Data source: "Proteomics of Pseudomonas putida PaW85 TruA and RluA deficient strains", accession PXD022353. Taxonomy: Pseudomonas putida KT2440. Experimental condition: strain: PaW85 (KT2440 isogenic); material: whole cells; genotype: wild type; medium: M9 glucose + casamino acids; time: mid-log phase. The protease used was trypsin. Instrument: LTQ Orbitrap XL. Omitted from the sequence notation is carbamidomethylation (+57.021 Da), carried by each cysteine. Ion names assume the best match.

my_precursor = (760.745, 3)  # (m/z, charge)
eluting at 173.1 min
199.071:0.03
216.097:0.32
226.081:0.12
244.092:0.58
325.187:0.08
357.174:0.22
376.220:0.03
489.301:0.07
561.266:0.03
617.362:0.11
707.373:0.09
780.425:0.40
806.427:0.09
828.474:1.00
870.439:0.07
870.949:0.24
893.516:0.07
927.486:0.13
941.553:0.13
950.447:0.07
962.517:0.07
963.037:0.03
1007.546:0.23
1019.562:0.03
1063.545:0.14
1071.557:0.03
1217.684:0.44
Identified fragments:
a2: 216.097
b2-H2O: 226.081
b2: 244.092
int(PLN): 325.187
b3: 357.174
y3: 376.220
y4: 489.301
y5: 617.362
y6: 780.425
y7: 893.516
b8: 950.447
y16(2+): 962.517
y8: 1007.546
b9: 1063.545
y10: 1217.684
Potential peptides: {"NELSSYKQLPLNLYQIQTK": "50%", "NELSSYKQLPINLYQIQTK": "50%"}
I/L variants: identical fragment masses.